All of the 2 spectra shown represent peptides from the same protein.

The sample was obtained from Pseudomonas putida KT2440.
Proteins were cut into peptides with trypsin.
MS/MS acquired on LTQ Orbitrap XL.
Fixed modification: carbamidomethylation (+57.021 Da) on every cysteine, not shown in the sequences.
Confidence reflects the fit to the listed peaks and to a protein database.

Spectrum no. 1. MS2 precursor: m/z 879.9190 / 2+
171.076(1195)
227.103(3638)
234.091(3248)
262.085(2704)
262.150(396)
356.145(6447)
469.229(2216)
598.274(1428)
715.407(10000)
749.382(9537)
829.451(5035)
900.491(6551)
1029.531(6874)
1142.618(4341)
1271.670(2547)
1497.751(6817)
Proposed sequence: CTPEELEANPATALSR [secure, 99%]
Peak labels: 227.103 int. PE; 234.091 a2; 262.085 b2; 262.150 y2; 356.145 int. PEE; 469.229 int. PEEL; 598.274 int. PEELE; 715.407 y7; 749.382 y14++; 829.451 y8; 900.491 y9; 1029.531 y10; 1142.618 y11; 1271.670 y12; 1497.751 y14

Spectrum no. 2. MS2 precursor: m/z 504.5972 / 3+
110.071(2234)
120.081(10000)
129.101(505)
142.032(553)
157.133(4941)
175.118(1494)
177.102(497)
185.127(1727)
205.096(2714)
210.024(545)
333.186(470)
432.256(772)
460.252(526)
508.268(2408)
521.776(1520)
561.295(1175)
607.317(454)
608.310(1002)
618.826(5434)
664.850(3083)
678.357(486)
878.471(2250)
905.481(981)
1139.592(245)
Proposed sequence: FGAPPHGGLAFGLDR [secure, 99%]
Peak labels: 110.071 Imm-H; 120.081 Imm-F; 157.133 int. LA-CO; 175.118 y1; 177.102 a2; 185.127 int. LA; 205.096 b2; 460.252 y4; 521.776 y10++; 561.295 y11-H2O++; 607.317 y5; 618.826 y12++; 678.357 y6; 905.481 y9; 1139.592 y11

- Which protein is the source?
  Aspartate--tRNA(Asp/Asn) ligase (aspS, Q88NJ4).

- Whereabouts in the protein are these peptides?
  CTPEELEANPATALSR (458-473), FGAPPHGGLAFGLDR (524-538).

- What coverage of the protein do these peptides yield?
  The protein has 591 residues and they cover 31 of them (5%).